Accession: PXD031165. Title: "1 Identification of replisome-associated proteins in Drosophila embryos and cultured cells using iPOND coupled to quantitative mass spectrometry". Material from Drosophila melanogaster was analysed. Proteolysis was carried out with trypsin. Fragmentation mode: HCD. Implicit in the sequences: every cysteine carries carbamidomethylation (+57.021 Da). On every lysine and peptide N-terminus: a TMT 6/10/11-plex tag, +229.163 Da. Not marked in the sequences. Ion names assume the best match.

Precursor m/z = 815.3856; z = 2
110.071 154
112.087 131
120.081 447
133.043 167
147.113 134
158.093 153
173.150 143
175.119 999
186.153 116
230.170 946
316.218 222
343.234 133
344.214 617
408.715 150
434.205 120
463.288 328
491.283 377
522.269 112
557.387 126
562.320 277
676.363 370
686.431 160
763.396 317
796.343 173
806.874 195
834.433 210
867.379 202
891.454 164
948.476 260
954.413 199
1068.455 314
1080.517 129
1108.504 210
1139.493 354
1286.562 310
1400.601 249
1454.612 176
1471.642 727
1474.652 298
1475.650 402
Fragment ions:
175.119: y1 +R
522.269: y4 +AFE
796.343: y7 +GGC
867.379: y8 +A
954.413: y9 +S
1068.455: y10 +N
1139.493: y11 +A
1286.562: y12 +F
344.214: b1 +N
491.283: b2 +F
562.320: b3 +A
676.363: b4 +N
763.396: b5 +S
834.433: b6 +A
891.454: b7 +G
948.476: b8 +G
1108.504: b9 +C
158.093: y1-NH3
434.205: y3-NH3
316.218: a1
463.288: a2
1080.517: a9
806.874: precursor-NH3²⁺
112.087: imm R-NH3
120.081: imm F
133.043: imm C(cam)
230.170: whole tag
Shortlist:
  NFANSAGGCAFER	confident
Chemical formula: C66[13C]4H105N20[15N]O22S | Theoretical neutral mass: 1628.7568 Da | Mass error: -0.1 ppm | Residues whose order the peaks leave open: A10-E12